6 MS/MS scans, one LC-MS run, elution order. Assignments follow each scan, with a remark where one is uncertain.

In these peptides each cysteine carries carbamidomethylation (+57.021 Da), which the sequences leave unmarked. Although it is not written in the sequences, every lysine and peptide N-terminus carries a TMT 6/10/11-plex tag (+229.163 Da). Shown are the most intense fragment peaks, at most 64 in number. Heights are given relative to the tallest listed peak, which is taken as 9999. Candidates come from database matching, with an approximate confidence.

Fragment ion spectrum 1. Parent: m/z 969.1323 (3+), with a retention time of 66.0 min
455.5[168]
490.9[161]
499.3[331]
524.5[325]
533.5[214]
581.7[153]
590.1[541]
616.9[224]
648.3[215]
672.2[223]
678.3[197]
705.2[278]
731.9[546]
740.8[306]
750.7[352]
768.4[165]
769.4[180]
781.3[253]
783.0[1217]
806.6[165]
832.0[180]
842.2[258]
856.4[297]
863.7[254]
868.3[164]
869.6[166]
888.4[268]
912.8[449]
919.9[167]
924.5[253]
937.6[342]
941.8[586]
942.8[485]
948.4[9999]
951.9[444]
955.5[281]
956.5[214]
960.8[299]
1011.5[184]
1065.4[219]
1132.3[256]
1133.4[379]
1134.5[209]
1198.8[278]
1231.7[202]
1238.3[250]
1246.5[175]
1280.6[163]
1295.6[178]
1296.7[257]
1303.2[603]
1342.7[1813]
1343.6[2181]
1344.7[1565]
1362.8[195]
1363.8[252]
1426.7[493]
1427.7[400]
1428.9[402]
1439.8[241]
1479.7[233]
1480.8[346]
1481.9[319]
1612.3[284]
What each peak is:
1342.7  y(11)
1426.7  b(11)
1427.7  b(11) isotope
955.5  y(16) 2+
705.2  y(6)
781.3  b(5)
1479.7  y(12)
1065.4  b(8)-H2O
648.3  y(5)
1295.6  b(10)
Rank 1: SMM[Oxidation]SVQSSLVMHPIYTYGSEEQR
P(correct): 0.45
Runners-up: SM[Oxidation]MSVQSSLVMHPIYTYGSEEQR - 0.40
Too few site-determining ions to place the modification firmly.
Organism: Mus musculus

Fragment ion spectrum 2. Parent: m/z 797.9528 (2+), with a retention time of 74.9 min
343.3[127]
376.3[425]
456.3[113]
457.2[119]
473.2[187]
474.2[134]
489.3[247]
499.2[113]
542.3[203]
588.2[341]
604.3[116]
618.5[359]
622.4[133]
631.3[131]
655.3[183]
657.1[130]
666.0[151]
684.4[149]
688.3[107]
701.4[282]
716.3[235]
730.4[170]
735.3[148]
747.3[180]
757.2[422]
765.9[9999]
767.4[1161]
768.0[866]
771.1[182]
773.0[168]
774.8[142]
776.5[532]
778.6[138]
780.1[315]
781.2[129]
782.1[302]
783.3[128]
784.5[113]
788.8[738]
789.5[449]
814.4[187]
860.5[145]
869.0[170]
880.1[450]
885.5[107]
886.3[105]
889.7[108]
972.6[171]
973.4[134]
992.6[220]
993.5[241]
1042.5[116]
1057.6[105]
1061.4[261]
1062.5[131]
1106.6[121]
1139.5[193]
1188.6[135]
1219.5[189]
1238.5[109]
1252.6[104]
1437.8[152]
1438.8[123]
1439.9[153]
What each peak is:
376.3  y(1)
618.5  y(3)
588.2  b(3)
489.3  y(2)
Rank 1: IMNM[Oxidation]IEEIK
P(correct): 0.80
Runners-up: IM[Oxidation]NMIEEIK - 0.10
Too few site-determining ions to place the modification firmly.
Organism: Mus musculus

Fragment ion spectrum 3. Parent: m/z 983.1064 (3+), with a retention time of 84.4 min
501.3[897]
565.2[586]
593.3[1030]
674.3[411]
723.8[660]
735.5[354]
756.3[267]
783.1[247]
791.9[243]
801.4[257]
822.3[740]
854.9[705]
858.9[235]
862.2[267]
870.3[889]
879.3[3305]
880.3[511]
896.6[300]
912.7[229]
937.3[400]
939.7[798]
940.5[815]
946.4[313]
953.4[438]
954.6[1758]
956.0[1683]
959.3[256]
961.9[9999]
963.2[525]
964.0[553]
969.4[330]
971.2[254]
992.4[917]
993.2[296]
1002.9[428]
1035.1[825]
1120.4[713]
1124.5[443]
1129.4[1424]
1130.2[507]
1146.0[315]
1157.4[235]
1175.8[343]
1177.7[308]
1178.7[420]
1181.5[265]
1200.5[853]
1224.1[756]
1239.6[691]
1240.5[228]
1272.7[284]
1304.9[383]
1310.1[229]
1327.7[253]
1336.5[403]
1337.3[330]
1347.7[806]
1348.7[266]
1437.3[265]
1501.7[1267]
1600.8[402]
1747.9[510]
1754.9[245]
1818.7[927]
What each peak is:
879.3  y(8)
1129.4  y(10)
1501.7  b(12)
593.3  y(5)
1818.7  b(15)
992.4  y(9)
501.3  b(3)
1200.5  y(11)
1035.1  b(17) 2+
1347.7  y(12)
1224.1  y(22) 2+
1120.4  b(19) 2+
1239.6  b(10)
723.8  y(13) 2+
565.2  y(10) 2+
880.3  y(8) isotope
1130.2  y(10) isotope
1124.5  b(9)
953.4  b(7)
674.3  y(12) 2+
1336.5  b(23) 2+
993.2  y(9) isotope
1348.7  y(12) isotope
791.9  b(13)-H2O 2+
1310.1  y(24) 2+
1240.5  b(10) isotope
Rank 1: VGDSM[Oxidation]SMGNDFDVFAHIGNDTSETR
P(correct): 0.80
Runners-up: VGDSMSM[Oxidation]GNDFDVFAHIGNDTSETR - 0.20
Too few site-determining ions to place the modification firmly.
Organism: Mus musculus

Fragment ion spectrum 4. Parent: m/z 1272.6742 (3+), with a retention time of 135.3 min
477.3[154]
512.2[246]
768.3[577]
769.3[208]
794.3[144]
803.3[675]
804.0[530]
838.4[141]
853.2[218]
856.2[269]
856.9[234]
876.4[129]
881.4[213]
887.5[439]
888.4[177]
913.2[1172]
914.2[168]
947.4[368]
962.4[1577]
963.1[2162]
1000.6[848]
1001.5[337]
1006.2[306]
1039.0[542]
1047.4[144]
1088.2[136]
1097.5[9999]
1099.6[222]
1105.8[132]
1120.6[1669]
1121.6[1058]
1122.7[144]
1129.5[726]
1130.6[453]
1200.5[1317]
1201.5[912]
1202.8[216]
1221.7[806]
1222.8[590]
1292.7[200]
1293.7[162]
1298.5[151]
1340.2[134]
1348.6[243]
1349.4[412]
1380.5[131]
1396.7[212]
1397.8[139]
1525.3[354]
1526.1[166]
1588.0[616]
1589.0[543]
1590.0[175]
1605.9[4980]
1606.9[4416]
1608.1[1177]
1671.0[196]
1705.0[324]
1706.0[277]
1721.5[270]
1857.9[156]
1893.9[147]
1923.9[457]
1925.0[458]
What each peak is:
1097.5  b(19)-H2O 2+
1605.9  y(14)
1606.9  y(14) isotope
1120.6  y(9)
962.4  b(16) 2+
1200.5  b(9)
913.2  b(15) 2+
1121.6  y(9) isotope
1201.5  b(9) isotope
1000.6  b(7)
1221.7  y(10)
1129.5  b(8)
1588.0  y(14)-H2O
1222.8  y(10) isotope
768.3  y(5)
1589.0  y(14)-H2O isotope
1925.0  b(16) isotope
1923.9  b(16)
1130.6  b(8) isotope
887.5  b(6)
947.4  y(17) 2+
1001.5  b(7) isotope
1705.0  y(15)
1006.2  b(17) 2+
1706.0  y(15) isotope
1348.6  b(24) 2+
853.2  y(15) 2+
881.4  y(6)
1396.7  b(11)
769.3  y(5) isotope
888.4  b(6) isotope
1397.8  b(11) isotope
Rank 1: CGQQLAIEAPVEADLVSTVPESATPAALGYATK
P(correct): 0.99
Calculated mass: 3815.0069 Da
Organism: Mus musculus
Stretches of unproven order: C1-A6, P10-V11, E12-L15, P20-A23, P25-A27, G29-K33

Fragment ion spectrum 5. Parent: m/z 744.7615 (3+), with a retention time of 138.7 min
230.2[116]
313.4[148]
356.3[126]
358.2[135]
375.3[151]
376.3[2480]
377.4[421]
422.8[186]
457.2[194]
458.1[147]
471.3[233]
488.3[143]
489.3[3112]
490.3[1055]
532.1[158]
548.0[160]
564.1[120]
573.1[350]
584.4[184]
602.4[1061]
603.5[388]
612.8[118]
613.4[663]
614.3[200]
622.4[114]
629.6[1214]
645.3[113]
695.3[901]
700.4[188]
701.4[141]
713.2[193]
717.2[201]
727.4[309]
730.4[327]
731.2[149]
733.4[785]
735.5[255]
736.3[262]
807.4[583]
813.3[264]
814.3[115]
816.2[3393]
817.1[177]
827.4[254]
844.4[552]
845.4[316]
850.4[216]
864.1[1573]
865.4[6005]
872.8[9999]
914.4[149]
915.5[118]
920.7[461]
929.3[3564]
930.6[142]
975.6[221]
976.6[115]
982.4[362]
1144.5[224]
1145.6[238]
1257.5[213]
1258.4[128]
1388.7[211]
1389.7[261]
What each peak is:
872.8  b(14) 2+
929.3  b(15) 2+
816.2  b(13) 2+
489.3  y(2)
376.3  y(1)
629.6  b(10) 2+
602.4  y(3) or y(8) 2+
490.3  y(2) isotope
695.3  b(11) 2+
613.4  b(4)
844.4  y(5)
377.4  y(1) isotope
573.1  b(9) 2+
730.4  y(4)
845.4  y(5) isotope
813.3  b(6)
471.3  y(2)-H2O
1144.5  b(9)
975.6  y(6)
1257.5  b(10)
1388.7  b(11)
614.3  b(4) isotope
1258.4  b(10) isotope
814.3  b(6) isotope
976.6  y(6) isotope
Rank 1: QVGVSLTDDLMNQLLK
P(correct): 0.99
Calculated mass: 2231.2601 Da
Organism: Mus musculus
Stretches of unproven order: Q1-V4, S5-L6, T7-D9

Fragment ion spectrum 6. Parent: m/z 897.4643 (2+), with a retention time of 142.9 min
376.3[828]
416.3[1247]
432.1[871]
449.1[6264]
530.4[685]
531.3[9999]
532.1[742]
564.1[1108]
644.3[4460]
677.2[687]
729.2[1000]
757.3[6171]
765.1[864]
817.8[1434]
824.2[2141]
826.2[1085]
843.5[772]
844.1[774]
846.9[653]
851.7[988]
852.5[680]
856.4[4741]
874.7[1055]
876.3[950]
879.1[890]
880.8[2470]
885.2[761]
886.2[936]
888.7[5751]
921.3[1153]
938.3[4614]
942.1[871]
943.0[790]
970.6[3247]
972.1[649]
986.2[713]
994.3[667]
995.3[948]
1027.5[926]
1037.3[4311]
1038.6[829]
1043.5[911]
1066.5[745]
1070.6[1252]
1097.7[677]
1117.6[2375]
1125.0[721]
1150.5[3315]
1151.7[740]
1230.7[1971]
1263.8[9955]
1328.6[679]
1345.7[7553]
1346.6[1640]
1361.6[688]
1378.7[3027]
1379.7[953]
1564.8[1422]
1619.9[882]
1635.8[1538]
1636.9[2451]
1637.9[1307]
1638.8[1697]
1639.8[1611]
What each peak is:
531.3  b(2)
1263.8  y(10)
1345.7  b(9)
449.1  y(3)
757.3  b(4)
888.7  prec-H2O 2+
856.4  b(5)
938.3  y(7)
644.3  b(3)
1037.3  y(8)
1150.5  y(9)
970.6  b(6)
1378.7  y(11)
1117.6  b(7)
824.2  y(6)
1230.7  b(8)
1346.6  b(9) isotope
416.3  b(1)
921.3  y(7)-NH3
564.1  y(4)
1379.7  y(11) isotope
1619.9  b(11)
432.1  y(3)-NH3
532.1  b(2) isotope
1361.6  y(11)-NH3
677.2  y(5)
1328.6  b(9)-NH3
Rank 1: WDLLVNFLDCNR
P(correct): 0.99
Calculated mass: 1792.9133 Da
Organism: Mus musculus
Stretches of unproven order: C10-N11

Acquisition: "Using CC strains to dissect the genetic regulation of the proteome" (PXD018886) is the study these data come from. The sample originates from Mus musculus. Liver proteomes from male and female mice of 58 Collaborative Cross inbred strains were profiled to study genetic and sex regulation of protein abundance and map protein QTLs. Samples were multiplexed in twelve TMT11plex sets with a pooled reference channel, each fractionated before LC-MS/MS. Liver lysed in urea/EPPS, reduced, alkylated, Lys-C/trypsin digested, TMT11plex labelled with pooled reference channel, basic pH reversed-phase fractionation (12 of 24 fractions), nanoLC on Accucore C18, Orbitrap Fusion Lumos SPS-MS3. Conditions of this sample: material: liver; strain: Collaborative Cross inbred strains (mixed); mixed: 10 Collaborative Cross mice of both sexes plus pooled reference channel. The peptides come from proteins digested with trypsin. Instrument: Orbitrap Fusion Lumos; fragmentation: CID. Expect fragment mass errors of up to 0.5 m/z.